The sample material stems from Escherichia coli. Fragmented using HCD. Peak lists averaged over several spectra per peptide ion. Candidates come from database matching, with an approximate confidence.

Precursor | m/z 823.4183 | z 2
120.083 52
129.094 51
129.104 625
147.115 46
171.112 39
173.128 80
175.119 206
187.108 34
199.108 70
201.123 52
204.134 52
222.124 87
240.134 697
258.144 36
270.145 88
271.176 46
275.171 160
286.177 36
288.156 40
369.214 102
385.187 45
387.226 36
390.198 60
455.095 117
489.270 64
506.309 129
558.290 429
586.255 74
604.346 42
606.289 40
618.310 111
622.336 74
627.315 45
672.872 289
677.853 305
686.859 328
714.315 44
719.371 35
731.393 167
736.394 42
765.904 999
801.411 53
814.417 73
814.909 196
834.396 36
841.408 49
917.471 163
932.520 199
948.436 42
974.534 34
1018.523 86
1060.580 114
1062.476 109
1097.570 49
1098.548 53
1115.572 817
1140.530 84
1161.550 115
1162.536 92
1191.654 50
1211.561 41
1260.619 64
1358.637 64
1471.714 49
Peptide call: DGEQRQPVTEAFIR
Match confidence: 0.99
Modified residues: none
Elemental formula: C70H112N22O24
Explained intensity: 32%
Protein: HTH-type transcriptional regulator MetR (metR, P0A9F9)
Organism: Escherichia coli
What each peak is: y1 +R 175.12; y4 +AFI 506.31; y6 +TE 736.39; y8 +PV 932.52; y9 +Q 1060.58; y11²⁺ +QR 672.87; y13²⁺ +GE 765.90; b5 586.26; b6 +Q 714.32; b10 1140.53; b11 +A 1211.56; b11²⁺ 606.29; b12 +F 1358.64; b13 +I 1471.71; y2-NH3 271.18; y6-NH3 719.37; precursor-H2O²⁺ 814.42; precursor-NH3²⁺ 814.91; F immonium 120.08